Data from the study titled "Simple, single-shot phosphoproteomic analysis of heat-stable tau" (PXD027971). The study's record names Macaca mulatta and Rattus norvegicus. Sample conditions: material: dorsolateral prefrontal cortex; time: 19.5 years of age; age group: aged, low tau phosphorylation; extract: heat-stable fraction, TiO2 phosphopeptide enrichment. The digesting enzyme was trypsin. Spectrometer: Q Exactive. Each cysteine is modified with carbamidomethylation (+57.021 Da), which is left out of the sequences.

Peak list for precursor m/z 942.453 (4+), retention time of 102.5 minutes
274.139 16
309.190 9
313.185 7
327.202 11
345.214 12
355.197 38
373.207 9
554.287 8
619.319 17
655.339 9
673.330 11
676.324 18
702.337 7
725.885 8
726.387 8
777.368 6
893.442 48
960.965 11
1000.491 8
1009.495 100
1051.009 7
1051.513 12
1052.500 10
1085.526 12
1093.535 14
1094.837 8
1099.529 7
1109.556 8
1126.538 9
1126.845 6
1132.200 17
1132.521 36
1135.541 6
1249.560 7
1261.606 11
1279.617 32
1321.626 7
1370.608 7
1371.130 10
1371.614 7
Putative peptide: ATTVPGSPSKTPEEVST[Phospho]PPEEDRLYLQTPTSSER - more likely than not, 80%; ATTVPGSPSKTPEEVS[Phospho]TPPEEDRLYLQTPTSSER - less likely, 5%; something else - less likely, 15%
Precursor neutral mass: 3765.783 Da
Assigned peaks under the best match:
| m/z | ion |
|---|---|
| 1009.495 | y17++ |
| 355.197 | b4-H2O |
| 676.324 | y6 |
| 1132.200 | y30+++ |
| 274.139 | b3 |
| 1051.513 | y18-H3PO4++ isotope |
| 345.214 | a4 |
| 960.965 | y16++ |
| 327.202 | KTP internal |
| 673.330 | y17+++ |
| 1052.500 | b21-H3PO4++ |
| 309.190 | KTP-H2O internal |
| 373.207 | b4 |
| 554.287 | b12-NH3++ |
| 726.387 | y12++ isotope |
| 725.885 | y12++ |
| 1370.608 | y23++ |
| 1051.009 | y18-H3PO4++ |
| 313.185 | PSK internal |
| 1321.626 | y23-H3PO4++ |
| 777.368 | y7 |